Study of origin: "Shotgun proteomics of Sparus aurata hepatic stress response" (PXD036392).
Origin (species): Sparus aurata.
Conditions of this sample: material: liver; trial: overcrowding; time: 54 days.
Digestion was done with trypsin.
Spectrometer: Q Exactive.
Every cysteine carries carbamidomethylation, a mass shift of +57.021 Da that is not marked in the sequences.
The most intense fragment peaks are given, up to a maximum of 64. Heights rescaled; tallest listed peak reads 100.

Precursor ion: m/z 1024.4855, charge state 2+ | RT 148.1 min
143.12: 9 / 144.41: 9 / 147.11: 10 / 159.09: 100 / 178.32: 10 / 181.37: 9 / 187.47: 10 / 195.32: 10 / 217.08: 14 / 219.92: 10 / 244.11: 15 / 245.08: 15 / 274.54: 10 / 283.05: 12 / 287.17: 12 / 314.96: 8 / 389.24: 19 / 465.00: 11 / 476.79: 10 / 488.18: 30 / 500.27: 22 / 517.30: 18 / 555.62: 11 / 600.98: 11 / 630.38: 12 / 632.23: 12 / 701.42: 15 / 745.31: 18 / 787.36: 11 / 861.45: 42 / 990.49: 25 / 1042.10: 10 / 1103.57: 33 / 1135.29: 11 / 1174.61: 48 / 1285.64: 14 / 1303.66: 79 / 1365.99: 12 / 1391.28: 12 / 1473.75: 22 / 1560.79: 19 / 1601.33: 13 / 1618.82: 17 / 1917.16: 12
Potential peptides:
1) DEWGSGIEALECALQLEK (99%)
Modifications: only the fixed ones; Formula: C88H138N22O32S; Calculated mass: 2046.9568 Da; Explained intensity: 70%; Bond coverage: 14 of 17; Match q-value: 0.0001; Organism: Sparus aurata; Precursor neutral mass: 2046.956 Da
Peaks accounted for:
147.11,y1
159.09,imm. W
217.08,a2
244.11,internal-WG
245.08,b2
389.24,y3
488.18,b4
500.27,y4-NH3
517.30,y4
630.38,y5
632.23,b6
701.42,y6
745.31,b7
861.45,y7
990.49,y8
1103.57,y9
1174.61,y10
1285.64,y11-H2O
1303.66,y11
1473.75,y13
1560.79,y14